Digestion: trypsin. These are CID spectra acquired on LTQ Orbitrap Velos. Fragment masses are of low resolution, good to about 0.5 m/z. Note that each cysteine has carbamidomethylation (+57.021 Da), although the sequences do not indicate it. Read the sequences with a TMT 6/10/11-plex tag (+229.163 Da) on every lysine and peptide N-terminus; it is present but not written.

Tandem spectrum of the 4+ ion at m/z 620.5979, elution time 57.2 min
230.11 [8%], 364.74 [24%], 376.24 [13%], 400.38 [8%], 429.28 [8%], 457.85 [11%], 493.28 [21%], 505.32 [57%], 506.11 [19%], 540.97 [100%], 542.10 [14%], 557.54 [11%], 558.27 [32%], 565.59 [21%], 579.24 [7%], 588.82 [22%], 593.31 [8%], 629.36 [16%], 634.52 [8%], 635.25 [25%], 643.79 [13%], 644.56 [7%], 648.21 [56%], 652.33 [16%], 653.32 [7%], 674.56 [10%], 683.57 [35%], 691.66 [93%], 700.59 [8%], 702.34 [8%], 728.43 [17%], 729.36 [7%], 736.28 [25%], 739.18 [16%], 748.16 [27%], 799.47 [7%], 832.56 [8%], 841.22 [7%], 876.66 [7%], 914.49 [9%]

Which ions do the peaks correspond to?
540.97  y5++
691.66  b12-H2O++
505.32  y2
648.21  y7++
683.57  y8++
558.27  b3
748.16  y9++
364.74  b5++
493.28  b8++
728.43  b5
629.36  b4
652.33  y3
376.24  y1
643.79  b11++
457.85  b7++
674.56  y8-H2O++
914.49  b7
700.59  b12++
593.31  b10++
400.38  b6++
841.22  y11++
876.66  y12++
799.47  b6
653.32  y3 M+1
729.36  b5 M+1

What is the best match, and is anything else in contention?
EAQAVADAEATIAKM[Oxidation]EK - high, 99%